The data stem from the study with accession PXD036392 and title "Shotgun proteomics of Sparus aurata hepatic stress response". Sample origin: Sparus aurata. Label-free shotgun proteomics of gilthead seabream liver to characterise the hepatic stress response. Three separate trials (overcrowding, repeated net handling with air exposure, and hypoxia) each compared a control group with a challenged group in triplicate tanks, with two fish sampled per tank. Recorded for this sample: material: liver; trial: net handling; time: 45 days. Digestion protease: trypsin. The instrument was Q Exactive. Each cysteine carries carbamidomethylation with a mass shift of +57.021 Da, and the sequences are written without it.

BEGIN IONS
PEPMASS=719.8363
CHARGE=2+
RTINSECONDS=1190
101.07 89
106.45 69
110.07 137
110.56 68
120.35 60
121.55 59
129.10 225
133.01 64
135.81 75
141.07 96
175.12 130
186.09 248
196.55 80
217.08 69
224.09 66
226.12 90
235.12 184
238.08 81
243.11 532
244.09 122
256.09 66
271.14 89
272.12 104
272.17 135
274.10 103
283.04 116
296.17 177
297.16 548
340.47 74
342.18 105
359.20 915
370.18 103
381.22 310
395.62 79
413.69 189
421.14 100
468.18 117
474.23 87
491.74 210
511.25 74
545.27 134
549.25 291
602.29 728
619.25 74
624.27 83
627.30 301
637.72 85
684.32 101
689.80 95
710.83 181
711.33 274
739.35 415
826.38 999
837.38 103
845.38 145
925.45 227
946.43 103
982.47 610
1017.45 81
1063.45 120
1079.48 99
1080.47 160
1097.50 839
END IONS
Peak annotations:
mz,ion
826.38,y8
359.20,y3
1097.50,y11
602.29,y6
982.47,y10
243.11,b3
739.35,y7
627.30,y13++
549.25,y11++
711.33,p-NH3++
186.09,b2
925.45,y9
491.74,y10++
413.69,y8++
710.83,p-H2O++
1080.47,b12
110.07,imm(H)
272.17,y2
545.27,y5
175.12,y1
244.09,int(GAD)
1063.45,b12-NH3
342.18,b4
272.12,int(GVN[+0.9840])
370.18,y7++
274.10,int(ADS)
837.38,b9
684.32,y14++
1079.48,y11-H2O
271.14,int(NGV)
474.23,y4
624.27,b14-NH3++
256.09,int(ADS-H2O)
ID: ANGVN[+0.9840]GVSHGADSPR
P(correct): 0.99
Mass error: -1.1 ppm; Matched intensity: 72%; Protein: Translocating chain-associated membrane protein (TRAM1L1, A0A671Y989); Position in protein: 349-363; Observed mass: 1437.658 Da; Order not shown by the fragments: none